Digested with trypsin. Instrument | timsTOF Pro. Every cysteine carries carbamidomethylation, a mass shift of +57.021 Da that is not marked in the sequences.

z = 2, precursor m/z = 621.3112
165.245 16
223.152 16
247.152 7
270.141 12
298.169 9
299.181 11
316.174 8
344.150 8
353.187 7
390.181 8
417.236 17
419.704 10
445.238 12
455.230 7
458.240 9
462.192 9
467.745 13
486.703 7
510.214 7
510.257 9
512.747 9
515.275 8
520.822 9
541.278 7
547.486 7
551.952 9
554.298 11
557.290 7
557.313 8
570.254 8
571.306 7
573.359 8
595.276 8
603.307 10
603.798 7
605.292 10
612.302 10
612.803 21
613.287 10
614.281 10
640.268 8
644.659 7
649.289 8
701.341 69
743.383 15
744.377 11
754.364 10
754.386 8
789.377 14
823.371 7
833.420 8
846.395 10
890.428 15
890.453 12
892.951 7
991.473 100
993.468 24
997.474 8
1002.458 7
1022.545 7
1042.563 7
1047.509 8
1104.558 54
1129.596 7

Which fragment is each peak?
{"a2": 223.152, "y3-NH3": 344.150, "y5": 603.307, "precursor-H2O++": 612.302, "precursor-NH3++": 612.803, "y6": 789.377, "y7": 890.428, "y8": 991.473, "y9": 1104.558}

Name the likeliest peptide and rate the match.
HLTTWLEDAR (confident)

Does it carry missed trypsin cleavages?
Count: 0.

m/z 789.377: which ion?
The peak at m/z 789.377 belongs to y6, i.e. the last 6 residues (WLEDAR), charge 1+.